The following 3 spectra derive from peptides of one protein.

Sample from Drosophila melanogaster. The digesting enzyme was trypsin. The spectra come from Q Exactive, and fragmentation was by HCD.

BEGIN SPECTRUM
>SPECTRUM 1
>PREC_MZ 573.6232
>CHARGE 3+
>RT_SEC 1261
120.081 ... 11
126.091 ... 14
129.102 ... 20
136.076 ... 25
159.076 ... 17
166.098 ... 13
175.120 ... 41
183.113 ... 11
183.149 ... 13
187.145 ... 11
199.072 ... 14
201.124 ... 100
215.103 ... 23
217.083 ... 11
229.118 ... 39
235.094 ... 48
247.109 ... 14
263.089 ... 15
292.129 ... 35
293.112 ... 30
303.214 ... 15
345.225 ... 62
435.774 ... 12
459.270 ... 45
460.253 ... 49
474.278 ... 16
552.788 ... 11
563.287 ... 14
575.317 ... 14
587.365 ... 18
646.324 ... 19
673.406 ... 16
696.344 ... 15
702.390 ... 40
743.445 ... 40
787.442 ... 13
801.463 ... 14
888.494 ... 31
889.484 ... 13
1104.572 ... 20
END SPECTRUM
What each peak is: 201.124 = a2, 175.120 = y1, 702.390 = y6, 229.118 = b2, 888.494 = y8, 1104.572 = y10, 587.365 = y5, 474.278 = y4, 303.214 = y2, 696.344 = y13^2+, 801.463 = y7, 552.788 = y10^2+
Possible peptides:
#1 DLVTGESESVDINGKR, probability 0.99

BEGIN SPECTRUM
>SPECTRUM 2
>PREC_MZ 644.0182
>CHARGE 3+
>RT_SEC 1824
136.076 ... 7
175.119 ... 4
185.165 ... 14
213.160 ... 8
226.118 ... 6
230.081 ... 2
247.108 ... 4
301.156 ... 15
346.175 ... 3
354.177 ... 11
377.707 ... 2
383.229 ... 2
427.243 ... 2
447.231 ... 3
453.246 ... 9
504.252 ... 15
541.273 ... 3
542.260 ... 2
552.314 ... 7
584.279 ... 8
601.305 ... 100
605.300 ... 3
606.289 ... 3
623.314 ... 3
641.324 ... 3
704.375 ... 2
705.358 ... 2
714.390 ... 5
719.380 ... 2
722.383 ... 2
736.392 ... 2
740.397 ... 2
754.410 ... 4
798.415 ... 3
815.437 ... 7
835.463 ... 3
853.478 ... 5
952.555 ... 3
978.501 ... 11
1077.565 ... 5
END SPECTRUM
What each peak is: 601.305 = y6, 504.252 = y5, 301.156 = y6^2+, 185.165 = a2, 978.501 = y9, 354.177 = internal-PQQ, 453.246 = internal-PQQV, 213.160 = b2, 584.279 = y6-NH3, 552.314 = internal-PQQVV, 815.437 = y8, 136.076 = Imm-Y, 226.118 = internal-PQ, 714.390 = y7, 1077.565 = y10, 853.478 = b8, 175.119 = y1, 754.410 = b7, 798.415 = y8-NH3, 447.231 = y4, 835.463 = b8-H2O, 952.555 = b9, 383.229 = b4-H2O, 736.392 = b7-H2O
Possible peptides:
#1 IVSTPQQVVYTIPGGSQR, probability 0.99

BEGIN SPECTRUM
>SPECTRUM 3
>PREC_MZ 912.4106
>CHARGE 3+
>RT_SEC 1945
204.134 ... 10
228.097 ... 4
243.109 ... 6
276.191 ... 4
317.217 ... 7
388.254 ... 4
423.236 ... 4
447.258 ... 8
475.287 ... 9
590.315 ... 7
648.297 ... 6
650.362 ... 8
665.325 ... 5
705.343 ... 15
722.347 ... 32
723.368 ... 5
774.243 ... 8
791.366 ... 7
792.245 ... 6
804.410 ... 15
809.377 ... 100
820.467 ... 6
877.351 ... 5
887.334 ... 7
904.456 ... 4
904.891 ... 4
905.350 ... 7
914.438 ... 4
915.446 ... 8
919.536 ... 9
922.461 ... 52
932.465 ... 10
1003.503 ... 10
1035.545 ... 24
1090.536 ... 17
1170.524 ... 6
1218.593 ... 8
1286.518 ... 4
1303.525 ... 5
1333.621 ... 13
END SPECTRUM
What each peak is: 1090.536 = y11, 705.343 = y7, 804.410 = y8, 1333.621 = y14, 932.465 = y9, 1003.503 = y10, 204.134 = y2, 475.287 = y5, 1218.593 = y13, 915.446 = y9-NH3, 590.315 = y6, 317.217 = y3, 243.109 = b3, 1303.525 = b15, 388.254 = y4
Possible peptides:
#1 NAGYGGGYSGSFGAGVDGASAQVDDSALGK, probability 0.99

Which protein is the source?
Fondue, isoform B (fon, Q9VIX7).

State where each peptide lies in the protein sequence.
NAGYGGGYSGSFGAGVDGASAQVDDSALGK (48-77), IVSTPQQVVYTIPGGSQR (240-257), DLVTGESESVDINGKR (539-554).

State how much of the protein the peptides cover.
The sequence coverage is 64 of 577 residues, equal to 11%.